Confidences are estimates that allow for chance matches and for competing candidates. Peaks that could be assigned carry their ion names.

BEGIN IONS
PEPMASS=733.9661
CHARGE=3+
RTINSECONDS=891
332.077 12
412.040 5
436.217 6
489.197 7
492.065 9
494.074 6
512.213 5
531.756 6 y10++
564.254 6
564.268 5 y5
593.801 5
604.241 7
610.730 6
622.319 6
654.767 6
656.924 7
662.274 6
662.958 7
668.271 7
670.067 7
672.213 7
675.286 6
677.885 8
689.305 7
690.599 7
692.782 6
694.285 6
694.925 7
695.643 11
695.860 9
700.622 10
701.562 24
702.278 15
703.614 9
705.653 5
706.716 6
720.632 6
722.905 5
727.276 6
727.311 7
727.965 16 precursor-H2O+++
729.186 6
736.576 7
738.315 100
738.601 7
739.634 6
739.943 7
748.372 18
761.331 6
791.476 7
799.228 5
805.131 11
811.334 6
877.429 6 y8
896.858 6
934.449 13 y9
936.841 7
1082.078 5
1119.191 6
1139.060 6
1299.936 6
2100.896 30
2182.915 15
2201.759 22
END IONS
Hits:
* EPDEEKS(ph)DQQGEALDSSQK (90%)
Chemical formula: C84H135N24O43P
Mass error: -4.0 ppm
Share of listed intensity explained: 7%
Cleavages seen: 4 of 18
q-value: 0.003
Source protein: Leucine-rich repeat flightless-interacting protein 1 (LRRFIP1, Q32MZ4)
Position in protein: 549-567
Taxon: Homo sapiens
Precursor neutral mass: 2198.876 Da

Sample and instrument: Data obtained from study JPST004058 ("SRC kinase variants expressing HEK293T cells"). Sampled organism(s): Homo sapiens. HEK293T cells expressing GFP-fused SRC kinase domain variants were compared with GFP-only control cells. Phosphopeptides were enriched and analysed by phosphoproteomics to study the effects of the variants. The sample: strain: HEK293T; material: cell lysate; extract: TiO2 phosphopeptide enrichment. Proteins were cut into peptides with trypsin.